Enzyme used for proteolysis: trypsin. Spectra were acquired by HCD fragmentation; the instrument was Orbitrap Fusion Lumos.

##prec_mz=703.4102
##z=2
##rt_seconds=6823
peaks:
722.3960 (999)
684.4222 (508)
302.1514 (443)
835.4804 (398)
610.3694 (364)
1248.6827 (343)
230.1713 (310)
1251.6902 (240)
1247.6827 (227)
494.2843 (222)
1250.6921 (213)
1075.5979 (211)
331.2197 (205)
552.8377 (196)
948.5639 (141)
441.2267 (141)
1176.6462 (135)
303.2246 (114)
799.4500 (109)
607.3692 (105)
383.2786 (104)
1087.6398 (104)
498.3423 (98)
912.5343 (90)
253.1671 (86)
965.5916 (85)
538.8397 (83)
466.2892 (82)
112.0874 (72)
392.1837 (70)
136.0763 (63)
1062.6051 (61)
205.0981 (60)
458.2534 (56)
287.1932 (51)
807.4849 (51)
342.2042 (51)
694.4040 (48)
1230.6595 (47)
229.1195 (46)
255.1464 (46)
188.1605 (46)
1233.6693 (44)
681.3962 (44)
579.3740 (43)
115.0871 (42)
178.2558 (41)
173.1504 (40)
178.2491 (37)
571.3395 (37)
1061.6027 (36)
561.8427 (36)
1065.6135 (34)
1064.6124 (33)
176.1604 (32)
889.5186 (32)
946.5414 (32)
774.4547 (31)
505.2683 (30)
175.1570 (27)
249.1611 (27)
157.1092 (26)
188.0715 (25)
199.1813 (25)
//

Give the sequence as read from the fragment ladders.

Charge 2+ and m/z 703.4102 put the neutral mass of the precursor at 1404.806 Da.

The y ions, taken from the C-terminus, build up from water plus a proton (19.018):
y1 205.0981: +186.0803 = W
y2 302.1514: +97.0533 = P
y3 458.2534: +156.1020 = R
y4 571.3395: +113.0861 = L/I
y5 684.4222: +113.0827 = L/I
y6 799.4500: +115.0278 = D
y7 912.5343: +113.0843 = L/I
y8 1075.5979: +163.0636 = Y
End of the y ladder to MH+: 330.22 = T with the terminal +229.16

b ladder as read from the N-terminus, with a proton (1.007) as the base:
b1 331.2197: +330.2124 = T with the terminal +229.16
b2 494.2843: +163.0646 = Y
b3 607.3692: +113.0849 = L/I
b4 722.3960: +115.0268 = D
b5 835.4804: +113.0844 = L/I
b6 948.5639: +113.0835 = L/I
From the last b ion to the whole peptide (MH+ - H2O): 439.24 = a gap that this step does not resolve

Peptide: (+229.16)-TYIDLIRPW | calculated mass: 1404.797 Da. These steps cannot tell L from I.

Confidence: 0.99
Fragment assignments:
  112.09 imm(R-17)
  136.08 imm(Y)
  205.10 y1
  229.12 ID internal
  230.17 cleaved tag
  302.15 y2
  303.22 a1
  331.22 b1
  342.20 IDL internal
  383.28 LIR internal
  392.18 YID internal
  441.23 y3-17
  458.25 y3
  466.29 a2
  494.28 b2
  505.27 YIDL internal
  552.84 b7(2+)
  571.34 y4
  579.37 a3
  607.37 b3
  684.42 y5
  694.40 prec-18(2+)
  722.40 b4
  799.45 y6
  807.48 a5
  835.48 b5
  912.53 y7
  948.56 b6
  1075.60 y8
  1087.64 b7-17